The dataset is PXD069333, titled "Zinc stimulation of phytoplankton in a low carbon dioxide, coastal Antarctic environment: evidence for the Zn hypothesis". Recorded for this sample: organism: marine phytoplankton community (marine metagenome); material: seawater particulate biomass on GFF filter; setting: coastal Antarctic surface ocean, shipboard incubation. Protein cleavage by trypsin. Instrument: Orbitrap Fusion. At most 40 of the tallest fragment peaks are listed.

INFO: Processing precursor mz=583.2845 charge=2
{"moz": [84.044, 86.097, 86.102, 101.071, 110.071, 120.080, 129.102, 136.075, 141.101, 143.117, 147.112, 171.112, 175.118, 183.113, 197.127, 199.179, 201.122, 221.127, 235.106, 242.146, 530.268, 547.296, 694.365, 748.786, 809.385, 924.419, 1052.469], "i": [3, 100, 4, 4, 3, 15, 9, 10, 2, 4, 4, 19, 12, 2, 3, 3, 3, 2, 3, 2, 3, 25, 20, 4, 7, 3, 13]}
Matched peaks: 86.097 is Imm-L/I, 547.296 is y4, 694.365 is y5, 171.112 is b2, 120.080 is Imm-F, 1052.469 is y9, 175.118 is y1, 809.385 is y6, 143.117 is a2, 101.071 is Imm-Q, 530.268 is y4-NH3, 924.419 is y7, 84.044 is Imm-Q-NH3, 242.146 is b3
Sequence: IGADDFPQFR
Certainty: 99%
Precursor mass error: -1.7 ppm
Share of listed intensity explained: 82%
Backbone bonds with an ion: 7 of 9
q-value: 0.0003